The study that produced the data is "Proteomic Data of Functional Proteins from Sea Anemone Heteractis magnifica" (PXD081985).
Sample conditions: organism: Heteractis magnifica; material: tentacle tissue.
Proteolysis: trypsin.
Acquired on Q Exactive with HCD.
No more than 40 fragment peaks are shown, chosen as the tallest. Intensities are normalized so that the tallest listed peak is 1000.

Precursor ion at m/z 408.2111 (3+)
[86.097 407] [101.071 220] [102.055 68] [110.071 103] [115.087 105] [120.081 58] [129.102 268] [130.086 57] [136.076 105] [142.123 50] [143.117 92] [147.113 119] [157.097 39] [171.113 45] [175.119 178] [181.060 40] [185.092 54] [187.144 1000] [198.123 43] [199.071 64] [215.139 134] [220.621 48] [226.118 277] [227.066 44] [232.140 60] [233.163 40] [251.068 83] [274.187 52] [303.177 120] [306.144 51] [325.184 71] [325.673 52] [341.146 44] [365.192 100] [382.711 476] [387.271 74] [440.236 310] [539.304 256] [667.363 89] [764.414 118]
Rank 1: TLEDPQVHAGR
Match probability: 99%
Other contenders: none found
Chemical formula: C51H83N17O18
Monoisotopic mass: 1221.6102 Da
Mass error: +1.0 ppm
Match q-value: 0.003
Precursor neutral mass: 1221.611 Da
Order not shown by the fragments: T1-L2, E3-D4
Ions assigned:
[86.097 407] [Imm-L/I] [101.071 220] [Imm-Q] [102.055 68] [Imm-E] [110.071 103] [Imm-H] [115.087 105] [?] [120.081 58] [?] [129.102 268] [?] [130.086 57] [?] [136.076 105] [?] [142.123 50] [?] [143.117 92] [?] [147.113 119] [?] [157.097 39] [?] [171.113 45] [?] [175.119 178] [y1] [181.060 40] [?] [185.092 54] [?] [187.144 1000] [a2] [198.123 43] [internal-PQ-CO] [199.071 64] [?] [215.139 134] [b2] [220.621 48] [y4++] [226.118 277] [internal-PQ] [227.066 44] [?] [232.140 60] [y2] [233.163 40] [?] [251.068 83] [?] [274.187 52] [?] [303.177 120] [y3] [306.144 51] [?] [325.184 71] [internal-PQV] [325.673 52] [y6-NH3++] [341.146 44] [internal-DPQ] [365.192 100] [internal-QVH] [382.711 476] [y7++] [387.271 74] [?] [440.236 310] [y4] [539.304 256] [y5] [667.363 89] [y6] [764.414 118] [y7]